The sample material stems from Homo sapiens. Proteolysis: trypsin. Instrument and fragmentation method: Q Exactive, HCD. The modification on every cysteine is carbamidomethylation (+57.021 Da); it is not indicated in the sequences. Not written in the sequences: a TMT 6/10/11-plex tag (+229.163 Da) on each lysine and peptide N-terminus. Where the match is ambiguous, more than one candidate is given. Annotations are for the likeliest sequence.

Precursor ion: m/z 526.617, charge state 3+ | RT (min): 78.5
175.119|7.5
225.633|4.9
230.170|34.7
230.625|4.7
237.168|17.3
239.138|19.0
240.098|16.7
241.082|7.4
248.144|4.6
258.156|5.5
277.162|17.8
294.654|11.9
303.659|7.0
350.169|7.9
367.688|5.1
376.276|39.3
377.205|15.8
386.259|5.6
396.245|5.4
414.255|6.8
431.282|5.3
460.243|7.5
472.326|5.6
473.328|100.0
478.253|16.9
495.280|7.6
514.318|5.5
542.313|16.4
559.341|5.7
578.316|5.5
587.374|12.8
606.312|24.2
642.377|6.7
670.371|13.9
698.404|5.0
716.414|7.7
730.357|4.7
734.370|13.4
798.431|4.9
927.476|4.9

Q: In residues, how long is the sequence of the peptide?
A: Number of residues: 9.

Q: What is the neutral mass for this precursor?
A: Take the m/z, subtract 1.00728, multiply what remains by 3, and you get 1576.829 Da.

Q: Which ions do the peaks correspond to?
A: 376.276: y1, 473.328: y2, 237.168: y2^2, 587.374: y3, 716.414: y4, 377.205: b1, 478.253: b2, 606.312: b3, 734.370: b4, 698.404: y4-H2O, 414.255: b2-CH4SO, 460.243: b2-H2O, 542.313: b3-CH4SO, 670.371: b4-CH4SO, 798.431: b5-CH4SO, 927.476: b6-CH4SO, 578.316: a3, 230.170: tag ion

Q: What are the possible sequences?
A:
- M(+15.99)TQQQENPK [99%]

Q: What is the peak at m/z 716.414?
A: The peak at m/z 716.414 is y4: the last 4 residues (ENPK), charge 1+.

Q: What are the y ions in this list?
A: y1, y2, y3 and y4.

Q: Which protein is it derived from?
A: Protein flightless-1 homolog (FLII, Q13045), residues 1021 to 1029.